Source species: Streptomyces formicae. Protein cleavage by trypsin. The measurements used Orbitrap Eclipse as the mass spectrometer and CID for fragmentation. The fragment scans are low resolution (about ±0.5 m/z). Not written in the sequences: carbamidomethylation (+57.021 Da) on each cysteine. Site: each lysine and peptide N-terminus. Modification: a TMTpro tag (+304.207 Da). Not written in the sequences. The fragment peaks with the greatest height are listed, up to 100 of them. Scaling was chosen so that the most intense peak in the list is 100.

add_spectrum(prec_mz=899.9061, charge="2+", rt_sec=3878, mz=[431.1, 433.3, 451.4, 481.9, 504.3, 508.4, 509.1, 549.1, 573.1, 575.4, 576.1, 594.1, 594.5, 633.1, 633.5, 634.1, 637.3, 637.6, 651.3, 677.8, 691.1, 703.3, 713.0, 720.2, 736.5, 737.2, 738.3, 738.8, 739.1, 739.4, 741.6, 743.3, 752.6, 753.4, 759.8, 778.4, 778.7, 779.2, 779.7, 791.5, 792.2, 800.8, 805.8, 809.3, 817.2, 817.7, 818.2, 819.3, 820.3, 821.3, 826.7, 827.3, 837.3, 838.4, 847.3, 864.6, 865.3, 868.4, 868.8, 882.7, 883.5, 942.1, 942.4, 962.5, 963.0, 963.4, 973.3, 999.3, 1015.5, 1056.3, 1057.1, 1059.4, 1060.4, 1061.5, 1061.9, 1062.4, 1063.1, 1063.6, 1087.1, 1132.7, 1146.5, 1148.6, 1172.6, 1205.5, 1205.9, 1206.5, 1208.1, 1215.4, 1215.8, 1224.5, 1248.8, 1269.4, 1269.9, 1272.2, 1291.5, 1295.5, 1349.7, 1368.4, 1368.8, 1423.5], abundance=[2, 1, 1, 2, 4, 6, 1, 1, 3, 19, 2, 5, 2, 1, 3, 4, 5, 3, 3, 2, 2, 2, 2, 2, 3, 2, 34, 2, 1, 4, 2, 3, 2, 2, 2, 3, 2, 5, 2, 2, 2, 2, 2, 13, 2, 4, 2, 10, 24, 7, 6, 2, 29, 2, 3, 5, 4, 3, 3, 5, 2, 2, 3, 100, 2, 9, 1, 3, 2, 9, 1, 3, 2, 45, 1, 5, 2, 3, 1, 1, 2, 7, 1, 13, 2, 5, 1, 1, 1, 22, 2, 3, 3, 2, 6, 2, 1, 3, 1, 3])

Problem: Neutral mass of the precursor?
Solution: The m/z less the proton mass (1.00728), all multiplied by 2, is 1797.798 Da.

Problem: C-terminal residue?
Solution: Phenylalanine, symbol F.

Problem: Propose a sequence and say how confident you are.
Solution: AGAAPAGGGM[+15.9949]PGGDMDF
Chance of being right: 99%

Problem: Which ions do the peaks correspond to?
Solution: 504.3 -> b3, 575.4 -> b4, 738.3 -> y7, 942.4 -> y9, 999.3 -> y10, 1056.3 -> y11, 1061.5 -> b10, 1224.5 -> y13, 1295.5 -> y14, 1423.5 -> y16